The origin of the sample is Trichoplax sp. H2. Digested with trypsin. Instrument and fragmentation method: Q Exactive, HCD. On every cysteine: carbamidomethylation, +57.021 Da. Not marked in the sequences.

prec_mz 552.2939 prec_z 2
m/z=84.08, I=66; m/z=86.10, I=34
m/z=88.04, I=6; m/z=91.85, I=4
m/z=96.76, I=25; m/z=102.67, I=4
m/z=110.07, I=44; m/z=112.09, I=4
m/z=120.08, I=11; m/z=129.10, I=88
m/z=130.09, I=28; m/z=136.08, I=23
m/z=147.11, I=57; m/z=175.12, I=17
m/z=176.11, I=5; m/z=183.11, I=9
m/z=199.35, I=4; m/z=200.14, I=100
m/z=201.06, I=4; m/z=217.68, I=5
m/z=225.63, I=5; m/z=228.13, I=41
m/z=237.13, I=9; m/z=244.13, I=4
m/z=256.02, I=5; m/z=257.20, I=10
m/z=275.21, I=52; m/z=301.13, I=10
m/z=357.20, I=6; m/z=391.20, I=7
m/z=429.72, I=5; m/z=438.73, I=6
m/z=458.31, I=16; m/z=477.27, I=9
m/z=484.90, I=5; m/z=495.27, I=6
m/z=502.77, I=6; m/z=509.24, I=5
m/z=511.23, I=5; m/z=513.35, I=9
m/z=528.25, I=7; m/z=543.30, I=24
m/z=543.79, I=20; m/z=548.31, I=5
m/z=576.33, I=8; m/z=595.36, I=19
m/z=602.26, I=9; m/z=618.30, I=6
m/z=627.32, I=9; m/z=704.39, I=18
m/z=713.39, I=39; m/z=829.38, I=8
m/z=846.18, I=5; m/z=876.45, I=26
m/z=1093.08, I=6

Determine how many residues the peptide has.
9 amino acid residues.

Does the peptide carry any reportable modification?
No modification to report.

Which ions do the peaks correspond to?
147.11	y1
275.21	y2
477.27	y4
576.33	y5
713.39	y6
357.20	y6++
876.45	y7
438.73	y7++
495.27	y8++
228.13	b2
391.20	b3
528.25	b4
627.32	b5
829.38	b7
129.10	y1-H2O
130.09	y1-NH3
257.20	y2-H2O
511.23	b4-NH3
200.14	a2
543.79	precursor-NH3++
237.13	int(HV)
244.13	int(DK)
301.13	int(YH)
84.08	immonium K-NH3
86.10	immonium L/I
88.04	immonium D
110.07	immonium H
136.08	immonium Y

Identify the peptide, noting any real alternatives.
1. NLYHVSDKK: 0.99

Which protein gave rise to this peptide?
GST C-terminal domain-containing protein (TRIADDRAFT_56970, B3RX26, Trichoplax adhaerens), residues 277 to 285.

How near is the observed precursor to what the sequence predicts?
-3.5 ppm, based on a calculated m/z of 552.2958.